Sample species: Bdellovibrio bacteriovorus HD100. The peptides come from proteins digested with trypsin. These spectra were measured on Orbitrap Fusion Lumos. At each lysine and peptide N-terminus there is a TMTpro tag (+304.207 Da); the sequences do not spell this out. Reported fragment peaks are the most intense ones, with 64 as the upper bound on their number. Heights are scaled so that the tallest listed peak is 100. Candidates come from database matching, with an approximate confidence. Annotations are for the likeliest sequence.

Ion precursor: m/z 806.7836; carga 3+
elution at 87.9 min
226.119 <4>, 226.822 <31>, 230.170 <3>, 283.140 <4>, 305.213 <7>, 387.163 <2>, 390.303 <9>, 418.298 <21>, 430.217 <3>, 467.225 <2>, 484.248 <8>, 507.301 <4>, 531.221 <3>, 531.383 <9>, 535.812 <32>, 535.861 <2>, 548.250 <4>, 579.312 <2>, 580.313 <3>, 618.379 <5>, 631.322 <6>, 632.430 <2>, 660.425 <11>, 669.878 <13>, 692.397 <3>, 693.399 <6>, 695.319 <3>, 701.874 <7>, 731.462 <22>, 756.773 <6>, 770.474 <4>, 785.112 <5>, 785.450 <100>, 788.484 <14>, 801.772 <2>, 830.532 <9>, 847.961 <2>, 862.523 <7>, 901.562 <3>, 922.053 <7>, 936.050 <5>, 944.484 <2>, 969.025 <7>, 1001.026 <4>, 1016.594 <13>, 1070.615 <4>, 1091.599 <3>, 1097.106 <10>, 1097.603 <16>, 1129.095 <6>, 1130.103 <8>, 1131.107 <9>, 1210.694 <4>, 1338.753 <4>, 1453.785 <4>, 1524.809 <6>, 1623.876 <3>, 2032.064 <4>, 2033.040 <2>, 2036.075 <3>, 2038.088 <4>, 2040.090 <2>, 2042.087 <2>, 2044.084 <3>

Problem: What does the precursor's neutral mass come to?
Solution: 2417.329 Da, i.e. (m/z − 1.00728) × 3.

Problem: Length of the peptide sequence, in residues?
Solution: Number of residues: 15.

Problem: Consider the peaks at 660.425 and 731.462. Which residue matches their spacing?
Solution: Gap: 71.037 | Match: alanine (A) | Residue mass: 71.037

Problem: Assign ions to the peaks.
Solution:
y4: 548.250
y5 +F: 695.319
y8²⁺ +QFK: 701.874
y13²⁺: 944.484
y14²⁺ +I: 1001.026
b1 +I: 418.298
b2 +I: 531.383
b3 +E: 660.425
b4 +A: 731.462
b5 +V: 830.532
b6 +A: 901.562
b7 +D: 1016.594
b10²⁺ +QFK: 862.523
b11²⁺ +F: 936.050
y4-CH4SO: 484.248
y4-NH3: 531.221
y5-CH4SO: 631.322
y7-CH4SO: 1210.694
y8-CH4SO: 1338.753
y8-CH4SO²⁺: 669.878
y9-CH4SO: 1453.785
y10-CH4SO: 1524.809
y11-CH4SO: 1623.876
y14-CH4SO²⁺: 969.025
a1: 390.303
a3: 632.430
prec-CH4SO³⁺: 785.450
intact tag: 305.213

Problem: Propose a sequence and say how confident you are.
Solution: IIEAVADQFKFPM[+15.9949]ER - 99%

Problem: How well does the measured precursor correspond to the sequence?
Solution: The calculated value is m/z 806.7831, and the resulting error is +0.6 ppm.

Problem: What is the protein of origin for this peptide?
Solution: Beta-ketoacyl-[acyl-carrier-protein] synthase III (fabH, A0A150WE27), residues 264 to 278.